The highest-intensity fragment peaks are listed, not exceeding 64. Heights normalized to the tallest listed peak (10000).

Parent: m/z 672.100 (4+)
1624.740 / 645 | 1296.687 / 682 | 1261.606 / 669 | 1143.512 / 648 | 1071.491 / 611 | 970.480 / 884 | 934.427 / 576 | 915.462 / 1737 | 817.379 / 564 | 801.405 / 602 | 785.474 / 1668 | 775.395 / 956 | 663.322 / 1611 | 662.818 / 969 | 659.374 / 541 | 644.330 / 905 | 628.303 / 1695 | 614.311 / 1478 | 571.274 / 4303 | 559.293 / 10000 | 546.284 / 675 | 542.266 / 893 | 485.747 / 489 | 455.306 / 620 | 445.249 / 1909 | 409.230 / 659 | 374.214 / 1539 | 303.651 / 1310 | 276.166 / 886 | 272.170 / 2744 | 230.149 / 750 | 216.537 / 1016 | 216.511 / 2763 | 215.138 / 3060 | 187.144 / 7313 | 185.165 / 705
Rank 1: TLITKVEPDAEVKQSMNEINAAQR 0.90
Modified residues: none
Share of listed intensity explained: 50%
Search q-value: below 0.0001
Protein: SPFH domain-containing protein (IGS65_006640, A0AAX1K0Y4)
Labelled peaks: a2 at 187.14, b2 at 215.14, TK internal at 230.15, y3 at 374.21, y4 at 445.25, y5-NH3 at 542.27, y5 at 559.29, b7 at 785.47, y8 at 915.46, b12 at 1296.69

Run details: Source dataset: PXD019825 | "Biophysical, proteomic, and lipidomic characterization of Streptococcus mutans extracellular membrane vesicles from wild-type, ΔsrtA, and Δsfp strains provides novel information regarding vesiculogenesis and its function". Source species: Streptococcus mutans serotype C. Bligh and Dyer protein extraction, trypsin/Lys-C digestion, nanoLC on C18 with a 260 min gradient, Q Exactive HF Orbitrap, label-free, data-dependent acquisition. Peptides were produced with trypsin as the protease. Tandem mass spectra were obtained on Q Exactive HF.